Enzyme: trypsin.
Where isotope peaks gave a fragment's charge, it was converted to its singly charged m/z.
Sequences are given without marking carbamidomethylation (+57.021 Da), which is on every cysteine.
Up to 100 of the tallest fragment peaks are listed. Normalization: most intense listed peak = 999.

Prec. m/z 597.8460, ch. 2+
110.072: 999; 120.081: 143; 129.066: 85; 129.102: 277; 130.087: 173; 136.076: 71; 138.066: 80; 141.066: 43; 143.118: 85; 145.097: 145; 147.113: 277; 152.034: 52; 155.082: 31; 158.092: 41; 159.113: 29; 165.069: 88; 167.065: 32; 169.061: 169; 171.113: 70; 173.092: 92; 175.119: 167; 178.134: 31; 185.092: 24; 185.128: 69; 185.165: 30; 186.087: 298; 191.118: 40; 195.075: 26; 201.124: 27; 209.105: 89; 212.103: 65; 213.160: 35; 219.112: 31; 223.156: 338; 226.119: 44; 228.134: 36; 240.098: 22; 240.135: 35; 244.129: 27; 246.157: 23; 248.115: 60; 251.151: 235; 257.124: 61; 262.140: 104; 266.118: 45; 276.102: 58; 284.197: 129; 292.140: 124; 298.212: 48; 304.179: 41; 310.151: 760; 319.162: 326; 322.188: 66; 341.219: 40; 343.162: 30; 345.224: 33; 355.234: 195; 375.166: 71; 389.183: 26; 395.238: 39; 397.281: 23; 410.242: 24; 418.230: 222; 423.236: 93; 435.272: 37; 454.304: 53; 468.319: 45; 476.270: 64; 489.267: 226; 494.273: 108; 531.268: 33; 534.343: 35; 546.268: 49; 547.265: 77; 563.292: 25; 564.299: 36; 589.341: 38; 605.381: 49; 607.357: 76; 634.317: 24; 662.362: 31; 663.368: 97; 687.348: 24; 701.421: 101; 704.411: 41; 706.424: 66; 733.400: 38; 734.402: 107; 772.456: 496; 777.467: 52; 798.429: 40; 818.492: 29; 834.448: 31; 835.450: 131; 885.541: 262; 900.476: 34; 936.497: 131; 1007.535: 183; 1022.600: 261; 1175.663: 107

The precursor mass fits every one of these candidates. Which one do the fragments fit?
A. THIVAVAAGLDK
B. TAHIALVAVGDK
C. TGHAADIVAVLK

Result: B, TAHIALVAVGDK.

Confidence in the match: secure
Marked peaks:
m/z 147.113: y1
m/z 262.140: y2
m/z 319.162: y3
m/z 418.230: y4
m/z 489.267: y5
m/z 701.421: y7
m/z 772.456: y8
m/z 885.541: y9
m/z 1022.600: y10
m/z 173.092: b2
m/z 310.151: b3
m/z 423.236: b4
m/z 494.273: b5
m/z 607.357: b6
m/z 304.179: b6(2+)
m/z 706.424: b7
m/z 777.467: b8
m/z 129.102: y1-H2O
m/z 130.087: y1-NH3
m/z 244.129: y2-H2O
m/z 155.082: b2-H2O
m/z 292.140: b3-H2O
m/z 145.097: a2
m/z 395.238: a4
m/z 143.118: int(VA-CO)
m/z 171.113: int(VA)
m/z 185.128: int(IA)
m/z 185.165: int(LV-CO)
m/z 209.105: int(AH)
m/z 213.160: int(LV)
m/z 223.156: int(HI-CO)
m/z 228.134: int(AVG)
m/z 251.151: int(HI)
m/z 284.197: int(ALV)
m/z 298.212: int(IAL)
m/z 322.188: int(AHI)
m/z 343.162: int(AVGD)
m/z 355.234: int(ALVA)
m/z 397.281: int(IALV)
m/z 435.272: int(HIAL)
m/z 110.072: immonium H